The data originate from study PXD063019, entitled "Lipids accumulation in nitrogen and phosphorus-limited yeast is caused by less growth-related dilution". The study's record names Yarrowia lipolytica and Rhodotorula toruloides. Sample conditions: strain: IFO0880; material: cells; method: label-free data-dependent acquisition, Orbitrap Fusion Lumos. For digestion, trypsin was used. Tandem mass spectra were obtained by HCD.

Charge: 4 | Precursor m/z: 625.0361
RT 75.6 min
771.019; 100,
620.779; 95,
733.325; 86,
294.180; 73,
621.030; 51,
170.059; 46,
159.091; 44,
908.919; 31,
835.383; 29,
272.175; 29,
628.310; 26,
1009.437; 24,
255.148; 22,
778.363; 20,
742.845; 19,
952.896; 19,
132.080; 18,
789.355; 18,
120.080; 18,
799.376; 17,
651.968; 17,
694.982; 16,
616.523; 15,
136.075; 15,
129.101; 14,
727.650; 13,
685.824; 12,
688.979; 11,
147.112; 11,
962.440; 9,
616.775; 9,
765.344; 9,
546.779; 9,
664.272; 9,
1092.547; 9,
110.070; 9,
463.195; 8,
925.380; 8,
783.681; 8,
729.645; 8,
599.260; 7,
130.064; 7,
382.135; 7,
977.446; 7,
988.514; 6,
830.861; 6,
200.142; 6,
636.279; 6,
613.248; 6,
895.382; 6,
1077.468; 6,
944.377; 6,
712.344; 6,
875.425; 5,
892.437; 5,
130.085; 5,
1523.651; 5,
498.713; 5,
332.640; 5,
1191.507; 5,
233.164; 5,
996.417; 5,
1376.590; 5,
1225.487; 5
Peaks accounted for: y1 +K at 147.112; y2 +F at 294.180; y6 at 892.437; y8 +SI at 1092.547; y8^2+ at 546.779; y9^2+ +Y at 628.310; y10^2+ +D at 685.824; y11^2+ +N at 742.845; y12^2+ +A at 778.363; y13^2+ +N at 835.383; y14^2+ +F at 908.919; y15^2+ +H at 977.446; y15^3+ at 651.968; y16^3+ +E at 694.982; y17^3+ +D at 733.325; y18^3+ +L at 771.019; y1-H2O at 129.101; y1-NH3 at 130.085; b7-NH3 at 925.380; b7-NH3^2+ at 463.195; b8-NH3 at 996.417; b8-NH3^2+ at 498.713; b10-NH3 at 1225.487; b10-NH3^2+ at 613.248; a2 at 272.175; p-NH3^4+ at 620.779; internal DEH at 382.135; internal VRC(+125.05)D at 599.260; Imm-H at 110.070; Imm-F at 120.080; Imm-Y at 136.075; Imm-W at 159.091; p-NH3^4+ isotope at 621.030
Interpretation: WLDEHFNANDYSIVRC(+125.05)DFK (0.99)
PTMs: N-ethylmaleimide on C16 | Molecular formula: C113H157N29O34S | Monoisotopic mass: 2496.1168 Da | Mass error: -0.6 ppm | Cleavages seen: 14 of 18 | Taxon: Rhodotorula toruloides | Stretches of unproven order: S12-I13, V14-D17